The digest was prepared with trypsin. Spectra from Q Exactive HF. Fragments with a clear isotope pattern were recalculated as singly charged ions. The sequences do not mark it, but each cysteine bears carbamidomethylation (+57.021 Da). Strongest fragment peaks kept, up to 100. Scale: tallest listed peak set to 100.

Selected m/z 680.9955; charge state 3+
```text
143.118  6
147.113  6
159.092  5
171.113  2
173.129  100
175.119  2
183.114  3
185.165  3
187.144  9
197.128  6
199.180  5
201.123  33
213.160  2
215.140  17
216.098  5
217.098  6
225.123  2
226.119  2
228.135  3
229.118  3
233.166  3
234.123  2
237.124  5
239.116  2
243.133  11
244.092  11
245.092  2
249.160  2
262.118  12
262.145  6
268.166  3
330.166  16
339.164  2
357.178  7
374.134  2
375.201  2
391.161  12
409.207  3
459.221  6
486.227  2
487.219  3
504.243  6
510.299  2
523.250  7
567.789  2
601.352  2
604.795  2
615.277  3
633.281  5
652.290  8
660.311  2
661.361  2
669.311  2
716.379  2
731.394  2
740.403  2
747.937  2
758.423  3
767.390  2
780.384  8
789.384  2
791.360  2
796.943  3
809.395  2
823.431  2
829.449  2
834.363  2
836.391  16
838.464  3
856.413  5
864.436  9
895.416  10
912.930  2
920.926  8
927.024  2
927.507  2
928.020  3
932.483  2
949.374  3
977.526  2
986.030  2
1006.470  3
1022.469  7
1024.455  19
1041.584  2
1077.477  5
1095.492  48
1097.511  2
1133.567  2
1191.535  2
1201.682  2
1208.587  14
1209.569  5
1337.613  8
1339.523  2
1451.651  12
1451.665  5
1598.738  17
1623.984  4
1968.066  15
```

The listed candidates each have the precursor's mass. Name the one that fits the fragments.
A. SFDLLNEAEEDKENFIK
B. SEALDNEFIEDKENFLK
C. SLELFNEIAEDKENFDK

Answer: C

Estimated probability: 99%
Assignments: a2 (173.13), y9 (1095.49), b2 (201.12), y8 (1024.46), internal-LE-CO (215.14), y13 (1598.74), b3 (330.17), y10 (1208.59), internal-FNE (391.16), internal-FN (262.12), internal-NE (244.09), internal-LE (243.13), y7 (895.42), y6 (780.38), y5 (652.29), y15^2 (920.93), y11 (1337.61), internal-NEI (357.18), y4 (523.25), y1 (147.11), y2 (262.15), internal-ELFN (504.24), y14^2 (856.41), y12 (1451.67), y9-H2O (1077.48), internal-NE-CO (216.10), y3 (409.21), b2-H2O (183.11), y13-NH3^2 (791.36), y10^2 (604.80), internal-FN-CO (234.12), y11^2 (669.31), y11-H2O^2 (660.31), y10-NH3 (1191.54), internal-LFN (375.20), internal-LE-H2O (225.12), internal-NEI-H2O (339.16)